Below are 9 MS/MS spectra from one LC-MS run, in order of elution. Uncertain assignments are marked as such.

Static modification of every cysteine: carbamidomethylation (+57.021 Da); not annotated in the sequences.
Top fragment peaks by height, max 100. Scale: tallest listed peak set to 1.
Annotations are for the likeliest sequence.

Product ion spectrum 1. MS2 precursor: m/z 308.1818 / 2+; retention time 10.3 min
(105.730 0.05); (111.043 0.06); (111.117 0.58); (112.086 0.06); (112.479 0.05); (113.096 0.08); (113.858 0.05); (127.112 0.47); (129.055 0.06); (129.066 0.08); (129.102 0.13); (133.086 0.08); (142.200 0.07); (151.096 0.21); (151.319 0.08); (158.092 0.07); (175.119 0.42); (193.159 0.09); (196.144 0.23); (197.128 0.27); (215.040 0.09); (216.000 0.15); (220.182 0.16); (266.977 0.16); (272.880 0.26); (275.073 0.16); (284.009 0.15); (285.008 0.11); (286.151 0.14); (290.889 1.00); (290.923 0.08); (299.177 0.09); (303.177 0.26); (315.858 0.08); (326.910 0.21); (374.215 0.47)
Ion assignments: no ion series assigned
Proposed sequence: none found

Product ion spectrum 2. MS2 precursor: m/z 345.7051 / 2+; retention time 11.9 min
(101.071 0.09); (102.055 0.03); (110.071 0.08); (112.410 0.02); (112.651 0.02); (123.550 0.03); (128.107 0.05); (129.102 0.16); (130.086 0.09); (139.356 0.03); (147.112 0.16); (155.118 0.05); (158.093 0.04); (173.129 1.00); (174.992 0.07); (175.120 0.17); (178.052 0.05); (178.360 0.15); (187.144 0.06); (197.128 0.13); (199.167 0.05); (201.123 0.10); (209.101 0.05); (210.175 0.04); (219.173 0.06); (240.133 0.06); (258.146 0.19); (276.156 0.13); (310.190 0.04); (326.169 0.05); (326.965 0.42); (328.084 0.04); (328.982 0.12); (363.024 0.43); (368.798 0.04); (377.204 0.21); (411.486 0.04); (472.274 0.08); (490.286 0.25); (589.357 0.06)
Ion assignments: no ion series assigned
Proposed sequence: unknown

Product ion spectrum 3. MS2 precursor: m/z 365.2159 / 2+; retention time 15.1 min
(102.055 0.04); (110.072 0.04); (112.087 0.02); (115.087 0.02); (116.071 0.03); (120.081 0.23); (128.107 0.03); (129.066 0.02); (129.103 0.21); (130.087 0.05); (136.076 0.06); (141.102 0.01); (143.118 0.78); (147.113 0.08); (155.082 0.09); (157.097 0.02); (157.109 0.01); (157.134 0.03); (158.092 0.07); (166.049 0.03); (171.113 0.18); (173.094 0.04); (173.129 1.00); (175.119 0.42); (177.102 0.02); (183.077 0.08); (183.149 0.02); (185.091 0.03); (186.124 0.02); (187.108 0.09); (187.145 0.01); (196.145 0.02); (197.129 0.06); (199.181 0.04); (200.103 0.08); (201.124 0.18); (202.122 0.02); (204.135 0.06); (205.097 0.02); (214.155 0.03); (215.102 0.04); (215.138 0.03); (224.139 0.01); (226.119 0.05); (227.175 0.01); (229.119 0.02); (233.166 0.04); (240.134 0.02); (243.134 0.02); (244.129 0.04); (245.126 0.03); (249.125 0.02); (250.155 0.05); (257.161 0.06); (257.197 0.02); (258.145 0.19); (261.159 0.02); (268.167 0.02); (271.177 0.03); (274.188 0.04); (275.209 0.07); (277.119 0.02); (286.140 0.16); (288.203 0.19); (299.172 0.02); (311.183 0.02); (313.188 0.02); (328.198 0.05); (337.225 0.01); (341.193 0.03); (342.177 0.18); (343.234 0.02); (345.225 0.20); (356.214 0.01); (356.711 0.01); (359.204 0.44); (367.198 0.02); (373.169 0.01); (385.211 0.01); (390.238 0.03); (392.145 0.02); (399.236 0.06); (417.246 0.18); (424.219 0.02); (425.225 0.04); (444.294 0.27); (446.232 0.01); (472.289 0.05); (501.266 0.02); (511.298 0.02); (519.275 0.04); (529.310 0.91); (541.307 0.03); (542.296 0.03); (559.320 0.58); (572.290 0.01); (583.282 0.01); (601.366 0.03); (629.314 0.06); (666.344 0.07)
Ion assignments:
mz,ion
175.119,y1 +R
274.188,y2 +V
345.225,y3 +A
444.294,y4 +V
559.320,y5 +D
171.113,b2 +GL
286.140,b3 +D
385.211,b4 +V
157.109,y1-H2O
158.092,y1-NH3
257.161,y2-NH3
328.198,y3-NH3
541.307,y5-H2O
542.296,y5-NH3
367.198,b4-H2O
143.118,a2
258.145,a3
356.214,precursor-H2O²⁺
112.087,imm(R-NH3)
Proposed sequence: GLDVAVR (moderate)

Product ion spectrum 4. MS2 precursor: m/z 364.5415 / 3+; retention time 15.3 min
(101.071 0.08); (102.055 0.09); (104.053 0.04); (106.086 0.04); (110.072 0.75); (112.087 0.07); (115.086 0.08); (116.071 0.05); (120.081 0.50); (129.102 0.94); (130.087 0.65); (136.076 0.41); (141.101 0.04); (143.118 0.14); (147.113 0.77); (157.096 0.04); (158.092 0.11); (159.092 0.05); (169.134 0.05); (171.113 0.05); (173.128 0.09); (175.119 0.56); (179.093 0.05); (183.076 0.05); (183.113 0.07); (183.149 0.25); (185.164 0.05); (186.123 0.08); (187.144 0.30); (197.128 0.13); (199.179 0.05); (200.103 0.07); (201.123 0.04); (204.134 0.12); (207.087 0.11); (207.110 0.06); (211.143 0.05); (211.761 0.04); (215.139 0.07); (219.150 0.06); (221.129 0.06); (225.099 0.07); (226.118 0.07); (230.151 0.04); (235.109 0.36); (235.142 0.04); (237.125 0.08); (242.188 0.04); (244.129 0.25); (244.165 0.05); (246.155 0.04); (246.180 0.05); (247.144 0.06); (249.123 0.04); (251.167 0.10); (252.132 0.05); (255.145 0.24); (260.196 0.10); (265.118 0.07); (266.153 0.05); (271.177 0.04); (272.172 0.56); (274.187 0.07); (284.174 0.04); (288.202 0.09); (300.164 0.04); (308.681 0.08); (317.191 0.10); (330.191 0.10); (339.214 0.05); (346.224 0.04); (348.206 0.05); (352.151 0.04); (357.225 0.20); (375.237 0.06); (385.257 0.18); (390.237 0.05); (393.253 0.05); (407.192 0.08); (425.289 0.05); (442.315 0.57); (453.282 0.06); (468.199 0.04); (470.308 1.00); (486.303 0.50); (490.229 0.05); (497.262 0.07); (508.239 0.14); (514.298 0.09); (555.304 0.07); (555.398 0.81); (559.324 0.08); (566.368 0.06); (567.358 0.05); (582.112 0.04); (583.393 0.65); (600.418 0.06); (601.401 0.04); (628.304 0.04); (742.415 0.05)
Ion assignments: no ion series assigned
Proposed sequence: no reliable match

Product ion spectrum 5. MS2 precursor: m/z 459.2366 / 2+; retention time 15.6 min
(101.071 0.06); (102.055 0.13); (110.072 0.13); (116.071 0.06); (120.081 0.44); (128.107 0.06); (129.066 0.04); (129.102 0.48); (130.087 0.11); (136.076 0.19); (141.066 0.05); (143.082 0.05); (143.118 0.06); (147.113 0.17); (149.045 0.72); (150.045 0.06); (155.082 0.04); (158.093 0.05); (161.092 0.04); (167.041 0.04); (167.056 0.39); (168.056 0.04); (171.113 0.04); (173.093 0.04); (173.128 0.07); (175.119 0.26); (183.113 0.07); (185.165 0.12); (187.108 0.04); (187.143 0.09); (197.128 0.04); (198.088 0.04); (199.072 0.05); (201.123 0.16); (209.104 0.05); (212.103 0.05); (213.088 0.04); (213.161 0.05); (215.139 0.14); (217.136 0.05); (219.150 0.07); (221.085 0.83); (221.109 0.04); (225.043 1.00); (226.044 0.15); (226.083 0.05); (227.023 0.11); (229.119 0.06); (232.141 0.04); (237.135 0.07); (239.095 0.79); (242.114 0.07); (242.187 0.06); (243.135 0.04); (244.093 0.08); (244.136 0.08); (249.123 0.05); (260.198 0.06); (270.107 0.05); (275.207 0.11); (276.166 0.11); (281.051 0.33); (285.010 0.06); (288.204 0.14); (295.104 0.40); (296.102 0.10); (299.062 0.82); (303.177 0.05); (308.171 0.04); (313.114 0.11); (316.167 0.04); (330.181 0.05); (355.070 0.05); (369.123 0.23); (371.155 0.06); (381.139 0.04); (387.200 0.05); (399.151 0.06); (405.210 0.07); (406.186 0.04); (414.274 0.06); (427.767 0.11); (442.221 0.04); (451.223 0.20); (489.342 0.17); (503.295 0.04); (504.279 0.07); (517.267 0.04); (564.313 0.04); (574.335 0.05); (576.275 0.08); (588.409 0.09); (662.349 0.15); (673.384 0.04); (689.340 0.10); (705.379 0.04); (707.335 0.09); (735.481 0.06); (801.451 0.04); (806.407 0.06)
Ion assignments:
mz,ion
175.119,y1 +R
232.141,y2 +G
303.177,y3 +A
576.275,y6 +TGD
229.119,b2 +LD
158.093,y1-NH3
201.123,a2
Proposed sequence: LDLTGDAGR (weak)

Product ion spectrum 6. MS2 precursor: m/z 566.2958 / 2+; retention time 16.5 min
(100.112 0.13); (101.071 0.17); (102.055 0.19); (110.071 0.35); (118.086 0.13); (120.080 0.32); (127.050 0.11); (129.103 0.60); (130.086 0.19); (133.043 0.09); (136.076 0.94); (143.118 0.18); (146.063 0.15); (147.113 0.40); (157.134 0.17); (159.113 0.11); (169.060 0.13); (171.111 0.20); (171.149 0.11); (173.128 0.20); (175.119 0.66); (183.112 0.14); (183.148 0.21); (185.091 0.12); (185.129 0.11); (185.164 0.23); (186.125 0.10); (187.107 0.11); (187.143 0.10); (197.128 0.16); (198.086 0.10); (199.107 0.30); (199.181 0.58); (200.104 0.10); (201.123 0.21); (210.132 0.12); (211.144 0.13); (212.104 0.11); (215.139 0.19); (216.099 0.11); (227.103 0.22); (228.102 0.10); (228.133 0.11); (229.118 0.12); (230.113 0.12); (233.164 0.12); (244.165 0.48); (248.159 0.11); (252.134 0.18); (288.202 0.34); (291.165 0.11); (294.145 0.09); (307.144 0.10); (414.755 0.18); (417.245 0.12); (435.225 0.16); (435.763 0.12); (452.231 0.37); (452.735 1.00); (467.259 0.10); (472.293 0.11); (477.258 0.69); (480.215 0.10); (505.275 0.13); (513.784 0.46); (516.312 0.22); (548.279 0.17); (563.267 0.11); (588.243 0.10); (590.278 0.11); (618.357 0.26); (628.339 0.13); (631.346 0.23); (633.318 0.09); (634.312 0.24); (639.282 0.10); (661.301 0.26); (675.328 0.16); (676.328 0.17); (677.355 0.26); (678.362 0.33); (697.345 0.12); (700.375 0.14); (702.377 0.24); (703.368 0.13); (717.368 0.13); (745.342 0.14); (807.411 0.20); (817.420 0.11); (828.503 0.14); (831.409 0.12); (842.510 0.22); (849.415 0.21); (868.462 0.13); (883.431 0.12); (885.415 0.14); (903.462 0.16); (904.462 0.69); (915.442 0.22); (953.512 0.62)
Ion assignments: no ion series assigned
Proposed sequence: unassigned

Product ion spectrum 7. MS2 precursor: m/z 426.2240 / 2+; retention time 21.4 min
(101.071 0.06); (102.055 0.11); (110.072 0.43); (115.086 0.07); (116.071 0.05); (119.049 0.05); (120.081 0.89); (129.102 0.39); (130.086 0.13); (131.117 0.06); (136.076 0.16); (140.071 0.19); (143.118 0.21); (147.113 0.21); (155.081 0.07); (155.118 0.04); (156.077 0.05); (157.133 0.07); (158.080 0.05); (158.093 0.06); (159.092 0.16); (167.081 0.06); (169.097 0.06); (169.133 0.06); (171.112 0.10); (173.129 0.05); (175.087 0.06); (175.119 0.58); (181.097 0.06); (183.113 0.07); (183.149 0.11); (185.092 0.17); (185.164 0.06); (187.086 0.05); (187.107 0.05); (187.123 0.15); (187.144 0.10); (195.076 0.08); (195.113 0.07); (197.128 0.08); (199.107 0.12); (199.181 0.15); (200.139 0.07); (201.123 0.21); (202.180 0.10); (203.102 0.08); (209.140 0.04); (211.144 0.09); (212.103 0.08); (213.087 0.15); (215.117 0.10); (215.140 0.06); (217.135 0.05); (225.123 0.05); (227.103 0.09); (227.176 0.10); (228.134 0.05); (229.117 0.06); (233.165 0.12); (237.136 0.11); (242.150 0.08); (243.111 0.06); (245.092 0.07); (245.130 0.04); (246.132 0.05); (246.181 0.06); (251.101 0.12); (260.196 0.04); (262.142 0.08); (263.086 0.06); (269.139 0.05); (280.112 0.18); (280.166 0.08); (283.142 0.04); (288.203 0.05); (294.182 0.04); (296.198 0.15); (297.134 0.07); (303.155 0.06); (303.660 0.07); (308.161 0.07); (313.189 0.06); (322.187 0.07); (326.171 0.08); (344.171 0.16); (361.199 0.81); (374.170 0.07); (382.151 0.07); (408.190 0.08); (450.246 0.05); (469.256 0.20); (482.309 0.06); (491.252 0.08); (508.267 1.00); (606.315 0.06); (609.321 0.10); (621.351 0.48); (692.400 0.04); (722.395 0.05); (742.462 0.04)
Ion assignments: no ion series assigned
Proposed sequence: no confident match

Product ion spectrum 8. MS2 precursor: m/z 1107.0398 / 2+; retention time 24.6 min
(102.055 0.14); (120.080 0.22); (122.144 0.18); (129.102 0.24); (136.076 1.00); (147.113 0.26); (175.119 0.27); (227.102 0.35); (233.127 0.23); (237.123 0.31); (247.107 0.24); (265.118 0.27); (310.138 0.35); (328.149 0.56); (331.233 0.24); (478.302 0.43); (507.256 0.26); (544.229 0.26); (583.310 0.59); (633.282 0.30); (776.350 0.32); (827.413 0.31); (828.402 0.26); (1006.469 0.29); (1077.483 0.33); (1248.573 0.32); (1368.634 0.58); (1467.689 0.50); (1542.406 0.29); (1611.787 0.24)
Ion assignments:
mz,ion
147.113,y1 +K
331.233,y3 +AL
478.302,y4 +F
1368.634,y12
1467.689,y13 +V
633.282,b6
129.102,y1-H2O
233.127,a2
310.138,PET-H2O internal
328.149,PET internal
583.310,PETAAL internal
102.055,imm(E)
120.080,imm(F)
136.076,imm(Y)
Proposed sequence: YPETAALVADMTDDEIFALK (strong)
Precursor error: +1.8 ppm
Matched intensity: 56%
Cleavages seen: 6 of 19
Protein match: Pyruvate dehydrogenase E1 component (VC_2414, Q9KPF4)

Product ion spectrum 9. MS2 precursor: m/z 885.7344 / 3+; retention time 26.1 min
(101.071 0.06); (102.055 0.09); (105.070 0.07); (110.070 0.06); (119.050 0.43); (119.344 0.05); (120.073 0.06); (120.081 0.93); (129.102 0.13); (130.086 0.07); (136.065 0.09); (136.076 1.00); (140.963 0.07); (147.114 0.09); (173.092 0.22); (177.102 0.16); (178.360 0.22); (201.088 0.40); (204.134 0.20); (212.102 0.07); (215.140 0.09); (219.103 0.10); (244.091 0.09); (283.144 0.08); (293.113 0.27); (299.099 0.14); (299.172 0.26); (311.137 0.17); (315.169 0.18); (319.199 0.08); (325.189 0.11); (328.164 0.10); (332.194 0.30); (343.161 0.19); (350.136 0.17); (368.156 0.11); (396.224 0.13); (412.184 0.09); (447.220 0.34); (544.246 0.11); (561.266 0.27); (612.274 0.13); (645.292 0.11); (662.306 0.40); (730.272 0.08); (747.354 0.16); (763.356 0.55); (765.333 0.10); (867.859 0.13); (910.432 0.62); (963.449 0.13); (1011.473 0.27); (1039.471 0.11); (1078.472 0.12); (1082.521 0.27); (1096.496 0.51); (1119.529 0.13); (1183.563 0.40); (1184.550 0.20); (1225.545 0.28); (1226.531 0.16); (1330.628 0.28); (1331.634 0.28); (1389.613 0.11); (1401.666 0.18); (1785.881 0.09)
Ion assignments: no ion series assigned
Proposed sequence: unidentified
Several fragments fit a peptide of similar m/z: AEINDSLYGVGFYEGEFTTNDQGK, 3+, precursor 885.40. Ions: y1 147.114, b2 201.088, y2 204.134, y3 332.194, y4 447.220, y5 561.266, y6 662.306, y7 763.356, y8 910.432, y9 1039.471, y10 1096.496, b11 1119.529

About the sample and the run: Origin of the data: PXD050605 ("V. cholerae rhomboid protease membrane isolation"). Sample source (organism): Vibrio cholerae O1 biovar El Tor str. N16961. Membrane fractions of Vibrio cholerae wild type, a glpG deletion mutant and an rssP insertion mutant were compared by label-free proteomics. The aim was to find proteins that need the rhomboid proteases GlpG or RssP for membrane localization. Cells lysed by French Press, membranes pelleted by ultracentrifugation, SDS-PAGE gel cut into 10 bands, in-gel trypsin digestion, nanoLC-MS/MS on Orbitrap Fusion Lumos, data-dependent acquisition. The sample: strain: N16961; material: membrane fraction; fraction: gel band 10. For digestion, trypsin was used. Mass spectrometer used: Orbitrap Fusion Lumos.